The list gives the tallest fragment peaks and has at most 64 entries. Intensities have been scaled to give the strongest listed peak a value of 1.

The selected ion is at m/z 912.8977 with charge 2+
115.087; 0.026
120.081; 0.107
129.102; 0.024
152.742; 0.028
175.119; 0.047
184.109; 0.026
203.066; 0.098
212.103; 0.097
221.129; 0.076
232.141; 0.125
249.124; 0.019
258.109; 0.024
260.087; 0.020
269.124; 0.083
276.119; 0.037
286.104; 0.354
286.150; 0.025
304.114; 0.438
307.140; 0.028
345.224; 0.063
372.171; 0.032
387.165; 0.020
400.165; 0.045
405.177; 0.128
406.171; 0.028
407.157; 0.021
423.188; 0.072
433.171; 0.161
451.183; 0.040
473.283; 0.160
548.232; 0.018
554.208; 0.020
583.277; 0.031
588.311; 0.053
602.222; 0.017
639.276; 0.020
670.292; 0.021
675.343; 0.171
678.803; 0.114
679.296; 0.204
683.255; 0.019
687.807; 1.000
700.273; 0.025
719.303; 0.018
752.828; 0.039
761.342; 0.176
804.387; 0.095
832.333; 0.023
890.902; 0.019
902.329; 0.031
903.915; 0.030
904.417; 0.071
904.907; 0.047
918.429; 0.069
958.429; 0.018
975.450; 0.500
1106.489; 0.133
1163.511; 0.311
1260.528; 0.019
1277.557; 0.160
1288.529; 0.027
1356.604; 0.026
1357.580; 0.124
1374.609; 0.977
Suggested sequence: SDTFPNGMGNESDQLGR
How sure: 99%
Not ruled out: none
PTMs: none
Formula: C73H113N23O30S
Error: +3.5 ppm
Explained intensity: 89%
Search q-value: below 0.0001
From protein: Glucose-methanol-choline oxidoreductase (Celly_1667, F0RAT5)
Taxon: Cellulophaga lytica
Neutral mass: 1823.781 Da
Residues the ladder does not order: S1-D2
Identified fragments:
120.081 immonium F
175.119 y1
184.109 int. PN-CO
203.066 b2
212.103 int. PN
221.129 int. TF-CO
232.141 y2
249.124 int. TF
269.124 int. PNG
276.119 a3
286.104 b3-H2O
304.114 b3
345.224 y3
400.165 int. PNGM
423.188 a4
433.171 b4-H2O
451.183 b4
473.283 y4
548.232 b5
588.311 y5
639.276 y12(2+)
675.343 y6
678.803 y13-H2O(2+)
679.296 y13-NH3(2+)
687.807 y13(2+)
719.303 b7
752.828 y14-NH3(2+)
761.342 y14(2+)
804.387 y7
832.333 b8-H2O
918.429 y8
958.429 y9-NH3
975.450 y9
1106.489 y10
1163.511 y11
1260.528 y12-NH3
1277.557 y12
1356.604 y13-H2O
1357.580 y13-NH3
1374.609 y13

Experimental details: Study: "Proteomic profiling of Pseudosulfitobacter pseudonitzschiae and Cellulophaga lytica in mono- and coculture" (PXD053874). Organisms in this study: Cellulophaga lytica and Pseudosulfitobacter pseudonitzschiae. Sample details: material: cells from agar colonies; medium: RMAR agar (1.2% agar). Proteins were proteolysed with trypsin. Instrument = Orbitrap Exploris 480; fragmentation = HCD.